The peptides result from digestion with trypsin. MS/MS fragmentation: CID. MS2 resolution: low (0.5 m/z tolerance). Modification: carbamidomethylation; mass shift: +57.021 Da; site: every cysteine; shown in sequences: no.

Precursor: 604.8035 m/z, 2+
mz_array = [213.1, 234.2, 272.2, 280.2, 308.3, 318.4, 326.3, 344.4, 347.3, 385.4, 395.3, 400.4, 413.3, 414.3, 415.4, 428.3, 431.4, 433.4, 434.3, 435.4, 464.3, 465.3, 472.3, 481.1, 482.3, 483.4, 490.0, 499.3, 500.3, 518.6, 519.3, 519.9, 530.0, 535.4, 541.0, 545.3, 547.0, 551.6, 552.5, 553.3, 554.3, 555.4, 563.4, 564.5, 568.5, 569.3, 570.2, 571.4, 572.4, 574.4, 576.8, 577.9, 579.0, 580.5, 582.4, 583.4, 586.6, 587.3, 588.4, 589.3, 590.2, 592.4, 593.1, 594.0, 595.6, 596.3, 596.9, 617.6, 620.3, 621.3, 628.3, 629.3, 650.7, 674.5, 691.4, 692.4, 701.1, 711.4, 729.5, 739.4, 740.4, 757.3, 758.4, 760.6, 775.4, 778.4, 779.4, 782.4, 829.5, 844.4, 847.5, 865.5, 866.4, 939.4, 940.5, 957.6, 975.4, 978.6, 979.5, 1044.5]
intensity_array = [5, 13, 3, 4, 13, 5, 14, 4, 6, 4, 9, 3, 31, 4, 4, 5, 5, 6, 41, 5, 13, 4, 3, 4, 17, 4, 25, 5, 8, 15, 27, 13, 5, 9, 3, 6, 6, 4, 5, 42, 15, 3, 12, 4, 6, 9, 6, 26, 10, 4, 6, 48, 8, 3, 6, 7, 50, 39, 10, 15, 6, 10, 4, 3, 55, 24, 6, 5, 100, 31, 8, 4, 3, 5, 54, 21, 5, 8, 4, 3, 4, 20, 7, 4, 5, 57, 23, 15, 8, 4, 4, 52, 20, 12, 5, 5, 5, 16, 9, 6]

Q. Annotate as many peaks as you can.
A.
y2	234.2
y3	347.3
y4	434.3
y5	563.4
y6	620.3
y7	691.4
y8	778.4
y9	865.5
y10	978.6
y10^2+	490.0
b3	344.4
b4	431.4
b6	589.3
b8	775.4
y9-H2O	847.5
b2-H2O	213.1
b3-H2O	326.3
b4-H2O	413.3
b5-H2O	500.3
b6-H2O	571.4
b7-H2O	628.3
b8-H2O	757.3
b9-H2O	844.4
b10-H2O	957.6
b11-H2O	1044.5
p-H2O^2+	595.6
y4 iso1	435.4
y5 iso1	564.5
b6-H2O iso1	572.4
b6 iso1	590.2
y6 iso1	621.3
b7-H2O iso1	629.3
y7 iso1	692.4
b8-H2O iso1	758.4
y8 iso1	779.4
y9 iso1	866.4
y10 iso1	979.5

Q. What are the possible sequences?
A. ETLSSAGESLSK
ID confidence: 0.99

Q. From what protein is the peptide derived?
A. Tim44-like domain-containing protein (A0A8W8IC51), residues 173 to 184; it is shared, with other genes numbering 4.